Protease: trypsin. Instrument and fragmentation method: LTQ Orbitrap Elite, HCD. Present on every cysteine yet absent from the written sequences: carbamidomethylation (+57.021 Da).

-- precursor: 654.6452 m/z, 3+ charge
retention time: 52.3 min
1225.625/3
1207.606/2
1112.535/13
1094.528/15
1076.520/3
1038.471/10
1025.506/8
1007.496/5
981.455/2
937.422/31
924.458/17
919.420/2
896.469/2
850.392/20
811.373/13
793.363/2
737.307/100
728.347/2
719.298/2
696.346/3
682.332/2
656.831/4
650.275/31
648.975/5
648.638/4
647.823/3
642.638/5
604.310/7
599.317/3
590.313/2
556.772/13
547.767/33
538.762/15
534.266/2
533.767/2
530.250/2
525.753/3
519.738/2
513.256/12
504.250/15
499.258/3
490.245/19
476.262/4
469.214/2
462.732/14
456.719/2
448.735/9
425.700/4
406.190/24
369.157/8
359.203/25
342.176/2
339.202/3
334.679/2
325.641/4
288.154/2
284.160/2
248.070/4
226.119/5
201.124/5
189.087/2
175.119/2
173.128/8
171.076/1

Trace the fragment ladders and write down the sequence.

The uncharged mass of the precursor at m/z 654.6452 (3+) is 1960.914 Da.

y series, reading in from the C-terminus, initial value water plus a proton (19.018):
y1 175.119: +156.101 = R
y3 359.203: +184.084 = a gap that could be P + S
y4 490.245: +131.042 = M
y5 650.275: +160.030 = C(+57.02)
y6 737.307: +87.032 = S
y7 850.392: +113.085 = L/I
y8 937.422: +87.030 = S
y9 1038.471: +101.049 = T
Whole peptide (MH+) minus the last y ion: 923.45 = a gap that this step does not resolve

b ladder from the N-terminus, baseline proton = 1.007:
b2 226.119: +225.112 = a gap that could be P + Q
b3 339.202: +113.083 = L/I
b4 476.262: +137.060 = H
b6 696.346: +220.084 = a gap that could be G + Y
b7 811.373: +115.027 = D
b8 924.458: +113.085 = L/I
b9 1025.506: +101.048 = T
b10 1112.535: +87.029 = S
b11 1225.625: +113.090 = L/I

Combined: <225.112>LH<220.084>DLTSLSCM<184.084>R. These steps give only the mass of each gap. Any L could be I.

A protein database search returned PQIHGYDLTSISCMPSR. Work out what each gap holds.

- PQ: calculated 225.111, observed 225.112
- GY: calculated 220.085, observed 220.084
- PS: calculated 184.085, observed 184.084
Calculated mass 1960.914 Da; observed 1960.914 Da.

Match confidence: 99%
Peaks accounted for:
175.119  y1
359.203  y3
490.245  y4
650.275  y5
325.641  y5^2
737.307  y6
369.157  y6^2
850.392  y7
425.700  y7^2
937.422  y8
469.214  y8^2
1038.471  y9
519.738  y9^2
226.119  b2
339.202  b3
476.262  b4
696.346  b6
811.373  b7
406.190  b7^2
924.458  b8
462.732  b8^2
1025.506  b9
513.256  b9^2
1112.535  b10
556.772  b10^2
1225.625  b11
656.831  b12^2
342.176  y3-17
719.298  y6-18
919.420  y8-18
793.363  b7-18
1007.496  b9-18
504.250  b9-18^2
1094.528  b10-18
547.767  b10-18^2
1207.606  b11-18
604.310  b11-18^2
647.823  b12-18^2
648.638  precursor-18^3
648.975  precursor-17^3
171.076  TS-18 internal
173.128  SI-28 internal
189.087  TS internal
201.124  SI internal
248.070  SC internal
288.154  SIS internal